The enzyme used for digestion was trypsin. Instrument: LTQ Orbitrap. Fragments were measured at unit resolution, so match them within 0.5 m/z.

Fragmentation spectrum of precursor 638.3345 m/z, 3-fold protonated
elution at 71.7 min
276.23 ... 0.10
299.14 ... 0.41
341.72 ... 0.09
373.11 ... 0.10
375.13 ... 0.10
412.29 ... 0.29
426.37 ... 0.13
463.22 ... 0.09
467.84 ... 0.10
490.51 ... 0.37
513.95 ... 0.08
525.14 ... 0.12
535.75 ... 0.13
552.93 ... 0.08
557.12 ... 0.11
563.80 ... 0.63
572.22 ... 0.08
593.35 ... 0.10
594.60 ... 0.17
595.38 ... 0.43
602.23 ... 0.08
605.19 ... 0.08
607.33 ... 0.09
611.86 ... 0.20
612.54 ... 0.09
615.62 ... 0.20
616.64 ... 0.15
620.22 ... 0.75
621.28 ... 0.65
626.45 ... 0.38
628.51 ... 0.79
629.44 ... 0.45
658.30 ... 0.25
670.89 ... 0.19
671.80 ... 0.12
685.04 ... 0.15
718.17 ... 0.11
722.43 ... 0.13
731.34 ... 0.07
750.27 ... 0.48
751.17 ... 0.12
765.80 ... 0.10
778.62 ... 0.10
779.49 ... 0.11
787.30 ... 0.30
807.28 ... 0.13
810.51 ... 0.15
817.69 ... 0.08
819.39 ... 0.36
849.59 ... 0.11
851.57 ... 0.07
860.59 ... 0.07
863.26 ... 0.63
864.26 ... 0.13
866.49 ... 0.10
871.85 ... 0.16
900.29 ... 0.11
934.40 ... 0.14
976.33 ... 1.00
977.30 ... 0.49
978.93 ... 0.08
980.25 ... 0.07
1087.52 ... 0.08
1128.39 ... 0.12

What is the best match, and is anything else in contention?
- IR[Label:13C(6)]PGEYEQFESTIGFK[Label:13C(6)], 0.99

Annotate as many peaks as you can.
mz,ion
658.30,y6
787.30,y7
934.40,y8
467.84,y8(2+)
819.39,y14(2+)
276.23,b2
373.11,b3
851.57,b7
426.37,b7(2+)
490.51,b8(2+)
563.80,b9(2+)
628.51,b10(2+)
807.28,b14(2+)
412.29,b4-H2O
722.43,b6 or b12(2+)

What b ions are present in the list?
b2, b3, b7, b8, b9, b10 and b14.